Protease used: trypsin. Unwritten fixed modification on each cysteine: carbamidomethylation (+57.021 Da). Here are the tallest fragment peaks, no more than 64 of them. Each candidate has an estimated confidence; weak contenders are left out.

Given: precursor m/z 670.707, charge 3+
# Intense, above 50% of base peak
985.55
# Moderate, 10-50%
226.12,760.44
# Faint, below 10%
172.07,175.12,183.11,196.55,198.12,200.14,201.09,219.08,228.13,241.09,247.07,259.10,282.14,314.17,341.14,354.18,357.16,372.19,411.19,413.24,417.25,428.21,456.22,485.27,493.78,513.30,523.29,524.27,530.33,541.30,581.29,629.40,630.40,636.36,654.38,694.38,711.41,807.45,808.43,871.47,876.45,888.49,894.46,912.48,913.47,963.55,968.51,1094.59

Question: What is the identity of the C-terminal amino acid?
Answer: Arginine, R.

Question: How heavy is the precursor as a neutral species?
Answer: The m/z less the proton mass (1.00728), all multiplied by 3, is 2009.099 Da.

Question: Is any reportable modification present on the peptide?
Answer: No reportable modification.

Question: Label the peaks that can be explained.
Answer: y1 175.12; y3 417.25; y4 530.33; y5 629.40; y6 760.44; y7 888.49; y8 985.55; b2 228.13; b4 428.21; b5 541.30; b6 654.38; b7 711.41; b9 912.48; y4-NH3 513.30; y7-NH3 871.47; y8-NH3 968.51; b3-NH3 282.14; b4-NH3 411.19; b5-H2O 523.29; b5-NH3 524.27; b6-H2O 636.36; b7-NH3 694.38; b9-H2O 894.46; a2 200.14; internal GN 172.07; internal PQ-CO 198.12; internal AE 201.09; internal PQ 226.12; internal GNS-H2O 241.09; internal GNS 259.10; internal AEL 314.17; internal PQM 357.16; internal IGNS 372.19; internal VAEL 413.24; internal PQMV 456.22

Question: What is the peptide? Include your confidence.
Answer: QVAELIGNSLPQMVILER, 99%

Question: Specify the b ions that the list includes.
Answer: b2, b4, b5, b6, b7 and b9.

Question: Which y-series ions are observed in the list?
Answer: y1, y3, y4, y5, y6, y7 and y8.

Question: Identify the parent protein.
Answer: Developmental regulator flbA (SMACR_00901, A0A8S8ZN86), residues 420 to 437 (not unique: other genes encoding it, 1).

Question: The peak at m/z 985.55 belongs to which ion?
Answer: The peak at m/z 985.55 comes from y8, that is, the last 8 residues (PQMVILER), charge 1+.